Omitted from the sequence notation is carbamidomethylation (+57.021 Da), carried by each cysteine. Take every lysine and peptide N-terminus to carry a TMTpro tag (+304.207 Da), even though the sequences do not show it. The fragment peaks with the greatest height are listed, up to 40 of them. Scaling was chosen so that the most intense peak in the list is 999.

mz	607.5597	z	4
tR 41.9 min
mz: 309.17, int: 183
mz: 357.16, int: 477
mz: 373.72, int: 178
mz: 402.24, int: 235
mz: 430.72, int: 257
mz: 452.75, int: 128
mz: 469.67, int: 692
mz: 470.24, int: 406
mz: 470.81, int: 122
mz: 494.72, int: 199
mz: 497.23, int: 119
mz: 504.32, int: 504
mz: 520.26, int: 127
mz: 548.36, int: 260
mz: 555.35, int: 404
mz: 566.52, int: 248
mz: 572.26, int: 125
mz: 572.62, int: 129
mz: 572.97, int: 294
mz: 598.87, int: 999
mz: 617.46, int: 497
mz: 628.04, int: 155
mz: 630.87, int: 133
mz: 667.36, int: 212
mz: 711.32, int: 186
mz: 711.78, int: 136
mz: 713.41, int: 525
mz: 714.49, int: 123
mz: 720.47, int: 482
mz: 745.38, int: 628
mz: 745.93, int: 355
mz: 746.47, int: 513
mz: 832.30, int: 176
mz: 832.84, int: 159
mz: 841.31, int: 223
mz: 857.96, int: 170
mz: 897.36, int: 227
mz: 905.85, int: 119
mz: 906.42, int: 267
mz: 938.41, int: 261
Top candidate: QAIEGGQGQSQTPQPQDTPR
Est. probability: 90%
PTMs: only the fixed ones
Formula: C94[13C]7H164N30[15N]2O37
Calculated mass: 2426.2111 Da
Precursor mass error: -0.6 ppm
Protein: PspA/IM30 family protein (KY5_2152c, A0A291Q5U6)
Location: 237-256
Neutral mass: 2426.210 Da
Residues the ladder does not order: Q1-A2, E4-Q7, G8-Q9, P13-Q14, P15-R20
Annotation: 713.41 [y6], 357.16 [y6(2+)], 938.41 [y8], 469.67 [y8(2+)], 520.26 [y9(2+)], 628.04 [y11(2+)], 720.47 [y13(2+)], 905.85 [y17(2+)], 504.32 [b2], 617.46 [b3], 630.87 [b10(2+)], 745.38 [b12(2+)], 857.96 [b14(2+)], 841.31 [y7 or y16(2+)], 714.49 [y6+i]

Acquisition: The material is from Streptomyces formicae. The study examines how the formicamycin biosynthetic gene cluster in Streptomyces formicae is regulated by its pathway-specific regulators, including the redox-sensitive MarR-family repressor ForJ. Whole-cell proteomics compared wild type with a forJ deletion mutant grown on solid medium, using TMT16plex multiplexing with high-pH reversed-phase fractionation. The sample: material: whole-cell biomass; medium: SFM agar; time: 5 days growth. Proteolysis: trypsin. Instrument and fragmentation method: Orbitrap Eclipse, CID. The fragment scans are low resolution (about ±0.5 m/z).